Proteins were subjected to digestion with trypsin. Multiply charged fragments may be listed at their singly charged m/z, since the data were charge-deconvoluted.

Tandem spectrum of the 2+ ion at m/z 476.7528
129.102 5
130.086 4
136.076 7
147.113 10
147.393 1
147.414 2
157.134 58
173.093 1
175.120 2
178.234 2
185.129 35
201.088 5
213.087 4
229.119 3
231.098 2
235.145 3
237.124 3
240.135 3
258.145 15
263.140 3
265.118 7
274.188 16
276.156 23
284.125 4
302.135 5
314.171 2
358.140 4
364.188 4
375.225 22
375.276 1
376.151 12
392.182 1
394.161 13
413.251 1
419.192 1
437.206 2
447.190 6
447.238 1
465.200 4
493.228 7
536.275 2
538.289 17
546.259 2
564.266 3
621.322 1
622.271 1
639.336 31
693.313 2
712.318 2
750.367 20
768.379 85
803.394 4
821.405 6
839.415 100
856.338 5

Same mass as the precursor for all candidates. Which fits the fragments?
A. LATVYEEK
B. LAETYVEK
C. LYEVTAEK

Option B, LAETYVEK. Matches among the b and y ions: 5 for A, 9 for B and 3 for C.

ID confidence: 99%
Marked peaks: 129.102 is y1-H2O; 130.086 is y1-NH3; 136.076 is imm. Y; 147.113 is y1; 157.134 is a2; 173.093 is AE-CO internal; 185.129 is b2; 201.088 is AE internal; 213.087 is ET-H2O internal; 229.119 is VE internal; 231.098 is ET internal; 235.145 is YV-CO internal; 237.124 is TY-CO internal; 258.145 is y2-H2O; 263.140 is YV internal; 265.118 is TY internal; 276.156 is y2; 284.125 is AET-H2O internal; 302.135 is AET internal; 314.171 is b3; 364.188 is TYV internal; 375.225 is y3; 376.151 is ETY-H2O internal; 392.182 is YVE internal; 394.161 is ETY internal; 465.200 is AETY internal; 493.228 is ETYV internal; 538.289 is y4; 621.322 is y5-H2O; 639.336 is y5; 750.367 is y6-H2O; 768.379 is y6; 821.405 is y7-H2O; 839.415 is y7